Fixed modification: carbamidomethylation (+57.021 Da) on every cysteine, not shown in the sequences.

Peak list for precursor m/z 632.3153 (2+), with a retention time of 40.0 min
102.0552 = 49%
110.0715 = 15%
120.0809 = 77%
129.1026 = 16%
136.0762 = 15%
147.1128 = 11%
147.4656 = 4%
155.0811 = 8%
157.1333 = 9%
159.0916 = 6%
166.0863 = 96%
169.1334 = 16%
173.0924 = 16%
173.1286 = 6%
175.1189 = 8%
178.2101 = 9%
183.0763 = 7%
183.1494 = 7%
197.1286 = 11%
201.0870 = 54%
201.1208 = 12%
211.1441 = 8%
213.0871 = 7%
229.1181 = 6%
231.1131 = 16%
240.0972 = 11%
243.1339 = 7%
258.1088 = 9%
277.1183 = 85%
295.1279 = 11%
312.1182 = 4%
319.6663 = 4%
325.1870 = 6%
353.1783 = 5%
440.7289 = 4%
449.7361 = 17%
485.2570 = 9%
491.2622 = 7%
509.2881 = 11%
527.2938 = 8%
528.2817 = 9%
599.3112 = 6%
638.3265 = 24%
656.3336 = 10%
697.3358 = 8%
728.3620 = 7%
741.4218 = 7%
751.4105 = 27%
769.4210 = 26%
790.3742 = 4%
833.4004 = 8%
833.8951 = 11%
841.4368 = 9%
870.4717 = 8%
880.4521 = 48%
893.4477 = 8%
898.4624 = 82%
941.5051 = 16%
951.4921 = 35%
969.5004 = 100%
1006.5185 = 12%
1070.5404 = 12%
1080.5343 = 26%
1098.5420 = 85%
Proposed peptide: EQLRELEAEF 0.50; else EQIRELEAEF 0.50
These differ only by I and L, which have the same mass.
Labelled peaks (top candidate): 102.06 is a1, 120.08 is F immonium, 166.09 is y1, 173.09 is int EA-CO, 183.08 is int EA-H2O, 201.09 is int EA, 240.10 is b2-H2O, 243.13 is int EL, 258.11 is b2, 277.12 is y2-H2O, 295.13 is y2, 319.67 is b5-H2O++, 353.18 is b3-H2O, 440.73 is b7-H2O++, 449.74 is b7++, 485.26 is b8++, 509.29 is b4-H2O, 527.29 is b4, 528.28 is int RELE, 638.33 is b5-H2O, 656.33 is b5, 741.42 is a6, 751.41 is b6-H2O, 769.42 is b6, 870.47 is a7, 880.45 is b7-H2O, 898.46 is b7, 941.51 is a8, 951.49 is b8-H2O, 969.50 is b8, 1006.52 is y8, 1070.54 is a9, 1080.53 is b9-H2O, 1098.54 is b9

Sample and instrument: Synthetic tryptic peptide pools, 1 h LC gradient, Orbitrap Fusion Lumos, DDA with HCD, ion trap CID, ETD fragmentation methods. Conditions of this sample: run type: standard; material: synthetic tryptic peptide pool. Fragmentation mode: HCD. The peptides are synthetic standards.